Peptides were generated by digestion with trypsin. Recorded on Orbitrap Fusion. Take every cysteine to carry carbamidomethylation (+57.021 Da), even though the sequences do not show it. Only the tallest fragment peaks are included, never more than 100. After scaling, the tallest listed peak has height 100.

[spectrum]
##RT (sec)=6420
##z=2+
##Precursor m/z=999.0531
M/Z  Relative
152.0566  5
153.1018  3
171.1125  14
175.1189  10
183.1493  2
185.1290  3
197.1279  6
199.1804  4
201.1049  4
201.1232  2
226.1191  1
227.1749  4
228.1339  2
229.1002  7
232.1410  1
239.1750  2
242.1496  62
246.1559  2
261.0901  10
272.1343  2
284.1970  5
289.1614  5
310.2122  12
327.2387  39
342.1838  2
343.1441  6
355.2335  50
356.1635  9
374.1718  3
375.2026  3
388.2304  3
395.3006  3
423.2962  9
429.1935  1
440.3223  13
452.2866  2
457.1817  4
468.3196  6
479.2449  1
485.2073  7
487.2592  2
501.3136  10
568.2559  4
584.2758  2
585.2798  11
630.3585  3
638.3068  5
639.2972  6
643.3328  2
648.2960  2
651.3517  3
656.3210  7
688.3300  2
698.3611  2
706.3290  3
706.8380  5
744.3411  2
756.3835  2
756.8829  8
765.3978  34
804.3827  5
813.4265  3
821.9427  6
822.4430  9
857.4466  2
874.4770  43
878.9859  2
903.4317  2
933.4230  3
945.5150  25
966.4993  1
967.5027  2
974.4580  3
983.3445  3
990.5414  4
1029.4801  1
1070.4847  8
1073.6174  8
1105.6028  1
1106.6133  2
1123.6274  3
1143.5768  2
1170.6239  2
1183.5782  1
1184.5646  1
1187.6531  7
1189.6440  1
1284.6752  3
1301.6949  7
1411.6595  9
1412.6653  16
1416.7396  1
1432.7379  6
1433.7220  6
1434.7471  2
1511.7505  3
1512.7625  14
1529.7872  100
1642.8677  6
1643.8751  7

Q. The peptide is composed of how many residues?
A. It contains 18 residues.

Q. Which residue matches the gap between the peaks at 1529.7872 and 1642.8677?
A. The step is 113.0805; leucine or isoleucine (L/I) has residue mass 113.0841 and matches it.

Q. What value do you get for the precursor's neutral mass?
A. Using (m/z − 1.00728) × 2, the mass is 1996.092 Da.

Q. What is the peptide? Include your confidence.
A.
1. LGALLPMNNKAPFELVNR: 99%

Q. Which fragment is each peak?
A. b2-H2O+ at 153.1018; b2+ at 171.1125; y1+ at 175.1189; AL internal at 185.1290; LL-CO internal at 199.1804; PM-CO internal at 201.1049; LL internal at 227.1749; PM internal at 229.1002; b3+ at 242.1496; y2-NH3+ at 272.1343; y2+ at 289.1614; a4+ at 327.2387; LPM internal at 342.1838; PMN internal at 343.1441; b4+ at 355.2335; PFE internal at 374.1718; y3+ at 388.2304; a5+ at 440.3223; b5+ at 468.3196; y4+ at 501.3136; PMNNK internal at 585.2798; y5+ at 630.3585; y11++ at 651.3517; PMNNKA internal at 656.3210; y13-NH3++ at 756.8829; y13++ at 765.3978; y14-NH3++ at 813.4265; y14++ at 821.9427; y14++ 13C at 822.4430; y7-NH3+ at 857.4466; y7+ at 874.4770; y8+ at 945.5150; precursor-NH3++ at 990.5414; y9+ at 1073.6174; b11+ at 1123.6274; y10-NH3+ at 1170.6239; y10+ at 1187.6531; y11-NH3+ at 1284.6752; y11+ at 1301.6949; y12+ at 1432.7379; y13-NH3+ at 1512.7625; y13+ at 1529.7872; y14+ at 1642.8677; y14+ 13C at 1643.8751